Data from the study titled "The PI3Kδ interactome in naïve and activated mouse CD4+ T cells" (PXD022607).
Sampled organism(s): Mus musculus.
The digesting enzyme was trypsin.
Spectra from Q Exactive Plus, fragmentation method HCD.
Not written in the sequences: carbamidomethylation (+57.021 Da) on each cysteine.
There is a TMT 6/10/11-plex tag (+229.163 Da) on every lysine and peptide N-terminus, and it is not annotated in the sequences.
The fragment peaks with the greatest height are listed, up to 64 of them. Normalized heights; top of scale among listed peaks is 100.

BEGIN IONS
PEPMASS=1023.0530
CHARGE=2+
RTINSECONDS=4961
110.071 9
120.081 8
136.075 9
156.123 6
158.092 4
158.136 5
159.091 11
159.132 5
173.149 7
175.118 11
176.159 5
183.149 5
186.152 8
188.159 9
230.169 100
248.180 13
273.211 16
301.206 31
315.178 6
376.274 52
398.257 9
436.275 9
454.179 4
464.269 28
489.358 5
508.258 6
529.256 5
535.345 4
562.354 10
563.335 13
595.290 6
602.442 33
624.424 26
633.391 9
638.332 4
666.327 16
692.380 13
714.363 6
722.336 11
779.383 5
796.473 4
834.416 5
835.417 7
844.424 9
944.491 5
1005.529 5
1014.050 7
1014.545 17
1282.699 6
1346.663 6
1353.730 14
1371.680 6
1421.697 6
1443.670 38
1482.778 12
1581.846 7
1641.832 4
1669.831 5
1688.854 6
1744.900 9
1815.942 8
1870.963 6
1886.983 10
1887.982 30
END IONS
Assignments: 376.274 is y1 | 489.358 is y2 | 602.442 is y3 | 796.473 is y5 | 1282.699 is y9 | 1353.730 is y10 | 1482.778 is y11 | 1581.846 is y12 | 1744.900 is y13 | 301.206 is b1 | 464.269 is b2 | 563.335 is b3 | 692.380 is b4 | 1005.529 is b7 | 1443.670 is b11 | 1669.831 is b13 | 273.211 is a1 | 436.275 is a2 | 535.345 is a3 | 1014.050 is precursor-H2O++ | 1014.545 is precursor-NH3++ | 136.075 is imm Y | 230.169 is cleaved tag
Sequence: AYVEANQMLGDLIK plus a sodium ion in place of a proton (+21.982 Da), site not determined, probability 90%
Neutral mass: 2044.091 Da